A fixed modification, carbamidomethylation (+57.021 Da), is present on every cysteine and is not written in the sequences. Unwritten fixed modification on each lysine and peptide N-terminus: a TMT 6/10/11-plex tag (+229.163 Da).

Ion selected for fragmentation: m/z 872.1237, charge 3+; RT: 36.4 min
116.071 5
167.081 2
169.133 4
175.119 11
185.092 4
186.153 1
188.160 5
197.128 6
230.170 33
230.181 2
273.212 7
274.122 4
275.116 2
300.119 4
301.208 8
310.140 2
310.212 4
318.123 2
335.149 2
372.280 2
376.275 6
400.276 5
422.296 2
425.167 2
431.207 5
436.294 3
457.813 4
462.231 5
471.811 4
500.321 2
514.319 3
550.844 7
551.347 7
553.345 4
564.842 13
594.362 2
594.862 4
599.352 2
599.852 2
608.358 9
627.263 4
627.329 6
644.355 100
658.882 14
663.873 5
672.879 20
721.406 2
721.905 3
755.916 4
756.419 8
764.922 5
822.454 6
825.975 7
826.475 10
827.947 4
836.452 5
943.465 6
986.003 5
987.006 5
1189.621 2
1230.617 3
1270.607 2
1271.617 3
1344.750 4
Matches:
#1 AVNKAGESEPSE[Methyl]PSDPVLCR, 90%
Intensity explained: 72% | Bond coverage: 15 of 19 | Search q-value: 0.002 | Protein: Titin (Ttn, A2ASS6) | Protein's organism: Mus musculus | Residues the ladder does not order: P13-D15, P16-L18
Fragment ions: 167.081 internal-PS-H2O | 169.133 internal-PV-CO | 175.119 y1 | 185.092 internal-PS | 197.128 internal-PV | 230.170 cleaved tag | 273.212 a1 | 274.122 internal-LC | 300.119 internal-PSD | 301.208 b1 | 310.212 internal-PVL | 318.123 y2-NH3 | 335.149 y2 | 372.280 a2 | 400.276 b2 | 431.207 y3-NH3 | 436.294 b4++ | 471.811 b5++ | 500.321 b6++ | 514.319 b3 | 564.842 b7++ | 599.352 b8-H2O++ | 599.852 b8-H2O++ 13C | 608.358 b8++ | 627.263 internal-PSE[Methyl]PSD | 627.329 y5-NH3 | 644.355 y5 | 663.873 b9-H2O++ | 672.879 b9++ | 721.406 b10++ | 755.916 b11-H2O++ | 764.922 b11++ | 836.452 b12++ | 943.465 y8 | 986.003 b15++ | 1270.607 y11 | 1271.617 y11 13C | 1344.750 b9

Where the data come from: The sample originates from Mus musculus. Experimental condition: strain: C57BL/6 background; material: tibialis anterior muscle; health: mixed: healthy and Duchenne muscular dystrophy models; multiplexed genotypes: wild type, mdx, mdx52 (3 mice each); fraction: IEF fraction 63. Proteolysis: trypsin. Which instrument and fragmentation? Q Exactive and HCD.